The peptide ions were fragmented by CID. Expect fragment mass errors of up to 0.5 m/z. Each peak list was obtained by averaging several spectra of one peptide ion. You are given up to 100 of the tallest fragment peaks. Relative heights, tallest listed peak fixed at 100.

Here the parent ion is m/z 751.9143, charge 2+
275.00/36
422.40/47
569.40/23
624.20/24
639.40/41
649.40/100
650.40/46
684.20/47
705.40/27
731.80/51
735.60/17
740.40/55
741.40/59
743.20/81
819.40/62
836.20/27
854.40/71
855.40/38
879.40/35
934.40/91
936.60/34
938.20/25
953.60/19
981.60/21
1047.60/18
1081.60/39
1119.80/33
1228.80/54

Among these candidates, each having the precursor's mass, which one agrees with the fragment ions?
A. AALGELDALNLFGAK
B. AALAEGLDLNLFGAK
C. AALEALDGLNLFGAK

C (AALEALDGLNLFGAK).

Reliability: confident, 99%
Ions assigned: {"275.00": "y3", "422.40": "y4", "569.40": "b6", "624.20": "y12^2+", "649.40": "y6", "650.40": "y6 isotope", "684.20": "b7", "741.40": "b8", "743.20": "parent-H2O^2+", "819.40": "y8", "854.40": "b9", "855.40": "b9 isotope", "934.40": "y9", "1047.60": "y10", "1081.60": "b11", "1228.80": "b12"}